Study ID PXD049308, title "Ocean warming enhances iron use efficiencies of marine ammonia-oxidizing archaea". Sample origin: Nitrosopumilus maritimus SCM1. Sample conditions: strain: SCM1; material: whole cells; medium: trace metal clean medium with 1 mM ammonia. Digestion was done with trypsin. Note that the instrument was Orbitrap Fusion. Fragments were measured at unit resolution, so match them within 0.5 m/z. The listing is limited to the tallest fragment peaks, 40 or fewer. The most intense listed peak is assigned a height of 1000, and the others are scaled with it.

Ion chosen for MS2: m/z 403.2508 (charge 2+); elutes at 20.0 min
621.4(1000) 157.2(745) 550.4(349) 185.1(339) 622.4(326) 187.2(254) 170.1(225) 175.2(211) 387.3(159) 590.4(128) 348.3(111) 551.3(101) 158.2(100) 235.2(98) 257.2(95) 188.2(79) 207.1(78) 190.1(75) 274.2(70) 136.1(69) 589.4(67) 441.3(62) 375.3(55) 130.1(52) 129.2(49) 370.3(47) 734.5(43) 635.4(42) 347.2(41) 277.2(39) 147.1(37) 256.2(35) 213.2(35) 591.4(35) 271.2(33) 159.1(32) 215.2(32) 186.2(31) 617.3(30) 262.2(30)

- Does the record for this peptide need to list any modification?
  No modification to report.

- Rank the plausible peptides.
  ALAYLVR [0.99]

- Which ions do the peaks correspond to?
  Imm-Y = 136.1, a_2 or y_1-H2O = 157.2, y_1 = 175.2, b_2 = 185.1, y_2-NH3 = 257.2, y_2 = 274.2, y_3-NH3 = 370.3, y_3 = 387.3, y_4 = 550.4, y_4 isotope = 551.3, y_5 = 621.4, y_5 isotope = 622.4, y_6 = 734.5

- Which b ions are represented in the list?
  b2.

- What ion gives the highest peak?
  For m/z 621.4, the assignment is y_5: the last 5 residues (AYLVR), charge 1+.

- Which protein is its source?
  Hydroxymethylglutaryl-CoA synthase (Nmar_0828, A9A5L3), residues 265 to 271.